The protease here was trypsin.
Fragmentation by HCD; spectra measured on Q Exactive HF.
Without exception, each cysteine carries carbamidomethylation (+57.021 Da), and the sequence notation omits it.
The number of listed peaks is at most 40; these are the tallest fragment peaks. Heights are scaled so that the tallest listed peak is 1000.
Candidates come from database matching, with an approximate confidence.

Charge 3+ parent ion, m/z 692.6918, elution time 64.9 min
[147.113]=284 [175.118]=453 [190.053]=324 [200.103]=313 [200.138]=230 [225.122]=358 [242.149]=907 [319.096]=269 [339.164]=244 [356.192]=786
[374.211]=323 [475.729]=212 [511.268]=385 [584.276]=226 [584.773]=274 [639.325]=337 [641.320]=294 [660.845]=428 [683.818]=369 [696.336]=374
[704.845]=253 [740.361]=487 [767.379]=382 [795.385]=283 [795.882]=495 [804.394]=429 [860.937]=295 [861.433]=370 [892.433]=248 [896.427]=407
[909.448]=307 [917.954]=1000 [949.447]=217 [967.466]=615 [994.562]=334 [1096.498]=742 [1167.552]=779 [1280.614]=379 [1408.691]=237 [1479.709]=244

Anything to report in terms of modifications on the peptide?
No, there is none to report.

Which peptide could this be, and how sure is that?
VQQLQAQLAEAEQQHAQR
Confidence: 0.99
Close rivals: -

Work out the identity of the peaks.
175.118 → y1
200.103 → internal-QA
200.138 → a2
242.149 → internal-QL
339.164 → b3-NH3
356.192 → b3
374.211 → y3
475.729 → y8-NH3++
511.268 → y4
584.276 → y10++
584.773 → y10++ isotope
639.325 → y5
696.336 → y12-NH3++
704.845 → y12++
740.361 → y13++
767.379 → y6
795.385 → y14-H2O++
795.882 → y14-NH3++
804.394 → y14++
860.937 → y15++
861.433 → y15++ isotope
896.427 → y7
949.447 → y8-H2O
967.466 → y8
1096.498 → y9
1167.552 → y10
1280.614 → y11
1408.691 → y12
1479.709 → y13

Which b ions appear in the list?
b3.

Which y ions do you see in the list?
y1, y3, y4, y5, y6, y7, y8, y9, y10, y11, y12, y13, y14 and y15.

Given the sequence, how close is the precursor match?
+1.3 ppm, based on a calculated m/z of 692.6909.